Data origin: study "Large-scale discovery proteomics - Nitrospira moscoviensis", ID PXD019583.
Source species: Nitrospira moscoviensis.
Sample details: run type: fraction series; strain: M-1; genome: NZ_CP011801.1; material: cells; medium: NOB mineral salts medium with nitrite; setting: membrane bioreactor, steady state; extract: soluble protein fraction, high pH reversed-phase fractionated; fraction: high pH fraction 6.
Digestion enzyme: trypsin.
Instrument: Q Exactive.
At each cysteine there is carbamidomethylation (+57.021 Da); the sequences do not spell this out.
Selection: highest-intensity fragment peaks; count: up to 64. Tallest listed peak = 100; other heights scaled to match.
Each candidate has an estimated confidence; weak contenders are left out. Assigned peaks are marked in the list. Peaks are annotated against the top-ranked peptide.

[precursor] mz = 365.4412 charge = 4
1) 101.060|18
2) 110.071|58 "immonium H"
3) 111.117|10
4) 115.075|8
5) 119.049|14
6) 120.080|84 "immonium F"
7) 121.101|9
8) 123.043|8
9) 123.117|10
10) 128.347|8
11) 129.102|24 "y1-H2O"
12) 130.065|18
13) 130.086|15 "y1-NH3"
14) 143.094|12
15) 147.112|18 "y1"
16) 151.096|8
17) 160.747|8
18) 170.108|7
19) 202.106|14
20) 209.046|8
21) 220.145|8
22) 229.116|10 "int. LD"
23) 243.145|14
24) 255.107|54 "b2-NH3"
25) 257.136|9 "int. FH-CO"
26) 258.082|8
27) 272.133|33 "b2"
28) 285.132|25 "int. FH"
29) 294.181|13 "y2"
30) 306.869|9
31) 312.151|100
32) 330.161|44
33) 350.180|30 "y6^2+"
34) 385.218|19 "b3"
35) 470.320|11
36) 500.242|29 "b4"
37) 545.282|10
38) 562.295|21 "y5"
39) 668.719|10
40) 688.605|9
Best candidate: DRLDLFHGPNFK (prob. 0.99)
PTMs: none
Molecular formula: C67H99N19O18
Monoisotopic mass: 1457.7415 Da
Matched intensity: 54%
Cleavages seen: 7 of 11
From protein: Putative Mannosyltransferase (NITMOv2_3519, A0A0K2GG51)
Position in protein: 78-89
Observed mass: 1457.736 Da
Residues whose order the peaks leave open: D1-R2, L5-F6, G8-N10